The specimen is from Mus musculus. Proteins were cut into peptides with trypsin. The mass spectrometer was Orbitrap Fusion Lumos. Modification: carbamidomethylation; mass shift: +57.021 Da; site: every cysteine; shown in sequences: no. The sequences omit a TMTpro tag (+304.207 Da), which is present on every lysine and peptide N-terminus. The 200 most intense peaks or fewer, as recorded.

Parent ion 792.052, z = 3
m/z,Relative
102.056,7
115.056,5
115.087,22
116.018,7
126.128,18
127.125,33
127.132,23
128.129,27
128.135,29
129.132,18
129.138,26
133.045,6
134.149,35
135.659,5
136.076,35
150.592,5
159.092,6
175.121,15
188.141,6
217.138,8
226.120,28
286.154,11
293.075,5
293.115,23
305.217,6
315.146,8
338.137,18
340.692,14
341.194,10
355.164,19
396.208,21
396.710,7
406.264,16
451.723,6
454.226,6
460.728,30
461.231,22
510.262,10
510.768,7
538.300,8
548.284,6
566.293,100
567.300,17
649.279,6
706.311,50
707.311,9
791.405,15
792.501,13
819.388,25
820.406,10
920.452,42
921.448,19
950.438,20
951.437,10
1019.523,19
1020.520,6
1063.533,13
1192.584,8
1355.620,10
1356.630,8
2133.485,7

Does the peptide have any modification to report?
No, there is none to report.

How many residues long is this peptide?
Residues: 16.

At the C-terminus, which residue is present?
Residue: arginine (R).

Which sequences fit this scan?
TCPQEVYELMLGCWQR 99%

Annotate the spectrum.
566.293 (b2); 706.311 (y5); 920.452 (b5); 136.076 (imm Y); 134.149 (reporter); 127.125 (reporter); 128.135 (reporter); 226.120 (int PQ); 128.129 (reporter); 129.138 (reporter); 819.388 (y6); 127.132 (reporter); 293.115 (int YE); 950.438 (y7); 355.164 (int PQE); 921.448 (b5 isotope); 1019.523 (b6); 129.132 (reporter); 126.128 (reporter); 567.300 (b2 isotope); 406.264 (b1); 175.121 (y1); 1063.533 (y8); 286.154 (y2-NH3); 1355.620 (y10); 951.437 (y7 isotope); 707.311 (y5 isotope); 1192.584 (y9); 1356.630 (y10 isotope); 538.300 (a2); 315.146 (int WQ); 102.056 (imm E); 159.092 (imm W); 649.279 (y4); 133.045 (imm C(cam)); 1020.520 (b6 isotope); 548.284 (b2-H2O); 305.217 (whole tag)